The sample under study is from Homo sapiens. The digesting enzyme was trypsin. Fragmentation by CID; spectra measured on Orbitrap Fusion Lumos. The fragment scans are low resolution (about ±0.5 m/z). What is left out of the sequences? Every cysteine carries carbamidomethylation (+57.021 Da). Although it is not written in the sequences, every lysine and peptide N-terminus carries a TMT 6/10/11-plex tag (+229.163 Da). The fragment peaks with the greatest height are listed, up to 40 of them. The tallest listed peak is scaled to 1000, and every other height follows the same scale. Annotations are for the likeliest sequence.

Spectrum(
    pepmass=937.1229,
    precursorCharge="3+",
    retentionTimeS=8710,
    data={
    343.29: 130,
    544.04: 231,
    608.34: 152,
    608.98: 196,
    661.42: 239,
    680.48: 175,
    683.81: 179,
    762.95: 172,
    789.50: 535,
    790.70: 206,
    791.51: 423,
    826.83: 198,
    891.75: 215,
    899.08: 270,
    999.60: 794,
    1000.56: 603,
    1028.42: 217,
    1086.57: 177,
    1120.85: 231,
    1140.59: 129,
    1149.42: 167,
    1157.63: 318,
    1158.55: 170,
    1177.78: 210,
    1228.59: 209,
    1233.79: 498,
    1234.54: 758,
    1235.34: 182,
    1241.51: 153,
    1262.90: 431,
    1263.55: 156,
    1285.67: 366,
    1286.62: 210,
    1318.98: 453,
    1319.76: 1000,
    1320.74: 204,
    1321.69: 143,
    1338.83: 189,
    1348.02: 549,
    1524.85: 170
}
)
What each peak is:
343.29  y4
1028.42  y11
1157.63  y12 +E
1228.59  y13 +A
1285.67  y14 +G
661.42  b4
789.50  b5 +Q
999.60  b7 +PI
1086.57  b8 +S
544.04  b8++
1233.79  b9 +F
1524.85  b12 +SGF
762.95  b12++
791.51  b13++ +G
826.83  b14++ +A
891.75  b15++ +E
1120.85  b19++
1149.42  b20++ +G
1177.78  b21++ +G
1234.54  b22++ +L
1262.90  b23++ +G
1318.98  b24++ +L
1348.02  b25++ +G
1338.83  b25-H2O++
1000.56  b7 isotope
1158.55  y12 isotope
1286.62  y14 isotope
Matches:
1. SLACQPISFSGFGAEDDDLGGLGLGP [90%]
Modifications: only the fixed ones | Matched intensity: 74% | Bond coverage: 16 of 25 | Species: Homo sapiens